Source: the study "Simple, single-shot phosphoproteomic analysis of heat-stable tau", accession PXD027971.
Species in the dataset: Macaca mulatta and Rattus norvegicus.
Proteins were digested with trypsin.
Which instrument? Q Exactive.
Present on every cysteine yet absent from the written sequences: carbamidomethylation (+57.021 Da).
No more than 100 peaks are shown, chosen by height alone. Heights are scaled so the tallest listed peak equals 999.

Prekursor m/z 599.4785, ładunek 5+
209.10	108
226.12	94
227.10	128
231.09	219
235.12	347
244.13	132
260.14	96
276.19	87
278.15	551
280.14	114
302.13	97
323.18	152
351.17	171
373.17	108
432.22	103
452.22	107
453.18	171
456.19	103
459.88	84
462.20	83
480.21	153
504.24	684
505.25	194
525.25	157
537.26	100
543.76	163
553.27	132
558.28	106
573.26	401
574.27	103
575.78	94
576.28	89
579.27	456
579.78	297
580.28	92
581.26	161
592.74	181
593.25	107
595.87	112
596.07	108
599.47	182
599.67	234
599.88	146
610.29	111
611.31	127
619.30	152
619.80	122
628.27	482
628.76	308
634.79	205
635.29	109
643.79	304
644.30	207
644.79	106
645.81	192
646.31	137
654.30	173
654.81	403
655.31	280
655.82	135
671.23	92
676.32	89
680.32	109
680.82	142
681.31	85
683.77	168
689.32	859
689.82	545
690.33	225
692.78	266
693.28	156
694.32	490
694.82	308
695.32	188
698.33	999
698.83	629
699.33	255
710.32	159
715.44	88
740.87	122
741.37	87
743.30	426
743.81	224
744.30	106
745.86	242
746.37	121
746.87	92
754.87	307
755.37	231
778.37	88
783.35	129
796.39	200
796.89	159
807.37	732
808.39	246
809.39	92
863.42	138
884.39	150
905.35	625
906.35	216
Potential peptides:
1. KDEGKAPHWTSASLTEAAAHPHS[Phospho]PEMK, 99%
Elemental formula: C126H194N37O44PS | Monoisotopic mass: 2992.3539 Da | Mass error: +0.7 ppm | Species: Rattus norvegicus | Stretches of unproven order: K1-D2, G4-K5, A6-H8, A18-H20, P21-S23, P24-E25, M26-K27
Peak annotations: 209.10: int. AH | 226.12: b2-18 | 227.10: b2-17 | 231.09: int. TE | 235.12: int. PH | 244.13: b2 | 260.14: y2-18 | 278.15: y2 | 280.14: int. AAH | 302.13: int. TEA | 351.17: int. AAAH | 373.17: b3 | 432.22: b8^2+ | 453.18: y7^2+ | 504.24: y4 | 505.25: y4 13C | 525.25: b9^2+ | 537.26: b15^3+ | 543.76: y10-98^2+ | 558.28: b5 | 573.26: y5-98 | 574.27: y5-98 13C | 575.78: b10^2+ | 576.28: b10^2+ 13C | 579.27: y11-98^2+ | 579.78: y11-98^2+ 13C | 580.28: y11-98^2+ 13C2 | 592.74: y10^2+ | 593.25: y10^2+ 13C | 595.87: precursor-18^5+ | 596.07: precursor-17^5+ | 599.47: precursor^5+ | 599.67: precursor^5+ 13C | 599.88: precursor^5+ 13C2 | 610.29: b11-18^2+ | 611.31: b6-18 | 619.30: b11^2+ | 619.80: b11^2+ 13C | 628.27: y11^2+ | 628.76: y11^2+ 13C | 643.79: y12-98^2+ | 644.30: y12-98^2+ 13C | 644.79: y12-98^2+ 13C2 | 645.81: b12-18^2+ | 646.31: b12-18^2+ 13C | 654.81: b12^2+ | 655.31: b12^2+ 13C | 655.82: b12^2+ 13C2 | 683.77: y12-18^2+ | 689.32: b13-18^2+ | 689.82: b13-18^2+ 13C | 690.33: b13-18^2+ 13C2 | 692.78: y12^2+ | 693.28: y12^2+ 13C | 694.32: y13-98^2+ | 694.82: y13-98^2+ 13C | 695.32: y13-98^2+ 13C2 | 698.33: b13^2+ | 698.83: b13^2+ 13C | 699.33: b13^2+ 13C2 | 710.32: y6-98 | 743.30: y13^2+ | 743.81: y13^2+ 13C | 744.30: y13^2+ 13C2 | 745.86: b14-18^2+ | 746.37: b14-18^2+ 13C | 746.87: b14-18^2+ 13C2 | 754.87: b14^2+ | 755.37: b14^2+ 13C | 796.39: b15-18^2+ | 796.89: b15-18^2+ 13C | 807.37: y7-98 | 863.42: b8 | 905.35: y7 | 906.35: y7 13C